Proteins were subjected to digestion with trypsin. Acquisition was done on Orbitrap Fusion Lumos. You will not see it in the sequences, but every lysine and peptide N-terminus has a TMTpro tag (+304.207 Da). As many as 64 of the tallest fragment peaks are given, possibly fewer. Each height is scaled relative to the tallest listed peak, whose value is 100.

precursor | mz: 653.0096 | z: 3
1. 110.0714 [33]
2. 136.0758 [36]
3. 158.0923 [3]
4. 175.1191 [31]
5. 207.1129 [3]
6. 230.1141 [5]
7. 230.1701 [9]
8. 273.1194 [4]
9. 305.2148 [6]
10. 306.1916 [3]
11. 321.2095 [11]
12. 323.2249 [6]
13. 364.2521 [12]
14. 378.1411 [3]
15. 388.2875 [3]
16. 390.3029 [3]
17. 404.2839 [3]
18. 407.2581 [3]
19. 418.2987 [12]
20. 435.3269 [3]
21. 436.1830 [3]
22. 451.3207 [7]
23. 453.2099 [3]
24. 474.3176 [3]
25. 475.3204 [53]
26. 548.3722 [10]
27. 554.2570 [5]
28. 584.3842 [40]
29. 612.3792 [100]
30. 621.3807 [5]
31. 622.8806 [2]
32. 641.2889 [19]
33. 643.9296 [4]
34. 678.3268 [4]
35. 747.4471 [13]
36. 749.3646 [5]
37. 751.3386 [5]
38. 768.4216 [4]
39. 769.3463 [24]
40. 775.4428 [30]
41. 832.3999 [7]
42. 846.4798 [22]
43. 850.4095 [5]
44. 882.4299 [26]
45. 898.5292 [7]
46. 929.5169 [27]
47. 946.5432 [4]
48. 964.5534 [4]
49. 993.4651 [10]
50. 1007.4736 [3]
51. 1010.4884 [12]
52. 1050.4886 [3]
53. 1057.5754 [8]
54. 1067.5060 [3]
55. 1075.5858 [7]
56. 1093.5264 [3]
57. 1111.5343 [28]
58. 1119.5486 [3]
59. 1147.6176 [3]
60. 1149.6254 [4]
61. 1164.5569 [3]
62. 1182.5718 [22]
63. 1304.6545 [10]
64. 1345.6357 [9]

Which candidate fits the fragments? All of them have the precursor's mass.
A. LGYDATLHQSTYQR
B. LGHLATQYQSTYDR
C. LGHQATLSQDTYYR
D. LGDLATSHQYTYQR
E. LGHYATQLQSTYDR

E (LGHYATQLQSTYDR).

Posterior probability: 0.99
Peaks accounted for: 110.0714 imm H, 136.0758 imm Y, 158.0923 y_1-NH3, 175.1191 y_1, 230.1141 int. TQ, 273.1194 y_2-NH3, 305.2148 whole tag, 390.3029 a_1, 418.2987 b_1, 436.1830 y_3-NH3, 453.2099 y_3, 475.3204 b_2, 554.2570 y_4, 584.3842 a_3, 612.3792 b_3, 641.2889 y_5, 747.4471 a_4, 751.3386 y_6-H2O, 769.3463 y_6, 775.4428 b_4, 846.4798 b_5, 882.4299 y_7, 929.5169 b_6-H2O, 993.4651 y_8-NH3, 1010.4884 y_8, 1057.5754 b_7-H2O, 1075.5858 b_7, 1093.5264 y_9-H2O, 1111.5343 y_9, 1164.5569 y_10-H2O, 1182.5718 y_10, 1345.6357 y_11